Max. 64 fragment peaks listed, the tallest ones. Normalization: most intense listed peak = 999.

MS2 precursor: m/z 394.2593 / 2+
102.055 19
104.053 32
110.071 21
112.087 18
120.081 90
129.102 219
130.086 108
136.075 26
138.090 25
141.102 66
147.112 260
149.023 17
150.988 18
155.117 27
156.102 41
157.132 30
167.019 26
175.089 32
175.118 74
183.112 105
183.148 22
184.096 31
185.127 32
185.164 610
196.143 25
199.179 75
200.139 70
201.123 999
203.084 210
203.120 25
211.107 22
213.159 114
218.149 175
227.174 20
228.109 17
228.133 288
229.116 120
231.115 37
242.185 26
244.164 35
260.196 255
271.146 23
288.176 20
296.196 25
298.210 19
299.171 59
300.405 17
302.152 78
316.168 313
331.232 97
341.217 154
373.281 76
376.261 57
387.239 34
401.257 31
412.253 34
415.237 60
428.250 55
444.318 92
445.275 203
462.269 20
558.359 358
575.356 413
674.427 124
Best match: LVMAIIK (0.95)
Modified residues: none
Precursor error: +0.4 ppm
Matched intensity: 42%
Cleavages seen: 6 of 6
Precursor neutral mass: 786.504 Da
Order taken from the database: none
Fragment ions: 185.16 = a2+, 575.36 = y5+, 316.17 = int(MAI), 147.11 = y1+, 260.20 = y2+, 129.10 = y1-H2O+, 674.43 = y6+, 213.16 = b2+, 130.09 = y1-NH3+, 444.32 = y4+, 302.15 = int(VMA), 373.28 = y3+, 415.24 = b4+, 387.24 = a4+, 104.05 = Imm-M, 242.19 = y2-H2O+, 298.21 = int(AII)

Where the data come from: Sample organism: Mus musculus. Experimental condition: material: primary hepatocytes; genotype: overexpression of human CHCHD2 (adenovirus); extract: co-immunoprecipitation eluate. Digest: trypsin. Acquired on Q Exactive HF.